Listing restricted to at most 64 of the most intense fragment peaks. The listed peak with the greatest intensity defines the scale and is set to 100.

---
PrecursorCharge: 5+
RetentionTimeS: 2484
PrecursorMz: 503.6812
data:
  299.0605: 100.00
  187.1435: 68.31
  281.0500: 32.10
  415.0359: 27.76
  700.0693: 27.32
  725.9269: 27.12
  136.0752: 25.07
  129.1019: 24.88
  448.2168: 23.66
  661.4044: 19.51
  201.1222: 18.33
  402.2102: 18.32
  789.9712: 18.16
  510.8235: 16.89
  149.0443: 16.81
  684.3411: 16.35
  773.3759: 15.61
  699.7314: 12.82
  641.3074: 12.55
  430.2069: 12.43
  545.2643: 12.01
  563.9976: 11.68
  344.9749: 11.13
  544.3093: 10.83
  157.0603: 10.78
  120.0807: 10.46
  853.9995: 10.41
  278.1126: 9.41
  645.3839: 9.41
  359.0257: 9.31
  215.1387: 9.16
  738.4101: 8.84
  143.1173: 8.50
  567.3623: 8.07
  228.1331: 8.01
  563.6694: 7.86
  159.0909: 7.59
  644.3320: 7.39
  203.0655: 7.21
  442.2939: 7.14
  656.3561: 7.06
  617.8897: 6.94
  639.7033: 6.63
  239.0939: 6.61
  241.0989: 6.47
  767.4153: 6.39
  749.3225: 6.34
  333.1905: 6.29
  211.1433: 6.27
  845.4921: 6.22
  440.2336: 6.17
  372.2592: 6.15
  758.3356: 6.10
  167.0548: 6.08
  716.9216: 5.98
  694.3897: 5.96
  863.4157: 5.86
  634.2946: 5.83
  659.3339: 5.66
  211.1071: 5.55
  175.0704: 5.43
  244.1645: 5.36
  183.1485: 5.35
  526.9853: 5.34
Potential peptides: {"TLSDYNIQKESTLHLVLRLRGG with an M+1 precursor": "very likely, 90%"}
PTMs: none
Elemental formula: C110H185N33O34
Monoisotopic mass: 2512.3762 Da
Explained intensity: 33%
Stretches of unproven order: T1-L2, S3-D4, N6-I7, L15-G22
Explained peaks: imm. Y (136.0752), a_2 (187.1435), b_2 (215.1387), y_8++ (442.2939), y_9++ (510.8235), y_14+++ (526.9853), y_10++ (567.3623), y_11++ (617.8897), y_17+++ (645.3839), y_12++ (661.4044), y_18+++ (699.7314), y_18+++ isotope (700.0693), y_13-H2O++ (716.9216), y_13++ (725.9269), y_14++ (789.9712), y_15-NH3++ (845.4921), y_15++ (853.9995)

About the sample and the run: Source organism: Homo sapiens. Spectra were acquired by HCD fragmentation.